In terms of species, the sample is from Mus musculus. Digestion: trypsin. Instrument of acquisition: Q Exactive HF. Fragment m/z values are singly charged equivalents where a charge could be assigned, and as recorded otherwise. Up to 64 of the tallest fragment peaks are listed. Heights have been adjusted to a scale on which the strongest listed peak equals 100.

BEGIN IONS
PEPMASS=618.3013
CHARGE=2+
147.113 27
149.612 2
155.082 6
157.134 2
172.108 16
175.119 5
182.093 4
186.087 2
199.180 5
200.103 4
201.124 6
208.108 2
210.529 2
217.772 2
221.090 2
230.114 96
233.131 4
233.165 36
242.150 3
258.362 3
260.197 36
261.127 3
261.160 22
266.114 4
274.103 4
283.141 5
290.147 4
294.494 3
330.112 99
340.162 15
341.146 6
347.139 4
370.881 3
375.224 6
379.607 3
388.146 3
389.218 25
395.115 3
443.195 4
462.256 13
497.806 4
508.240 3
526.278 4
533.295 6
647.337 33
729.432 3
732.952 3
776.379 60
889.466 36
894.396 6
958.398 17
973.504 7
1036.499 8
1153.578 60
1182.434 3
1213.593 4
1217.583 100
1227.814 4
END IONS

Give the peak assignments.
y1 +K 147.113, y2 +I 260.197, y3 +D 375.224, y4 +S 462.256, y5 +A 533.295, y6 +N 647.337, y7 +E 776.379, y8 +L 889.466, y9 +M[+15.9949] 1036.499, b2 +QA 200.103, b3 +M[+15.9949] 347.139, b2-H2O 182.093, b3-CH4SO 283.141, b3-NH3 330.112, b4-NH3 443.195, b9-H2O 958.398, a2 172.108, internal-NA 186.087, internal-M[+15.9949]L-CO 233.131, internal-M[+15.9949]L 261.127, internal-ASD 274.103, internal-NASD 388.146

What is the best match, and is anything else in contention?
QAM[+15.9949]LENASDIK
P(correct): 99%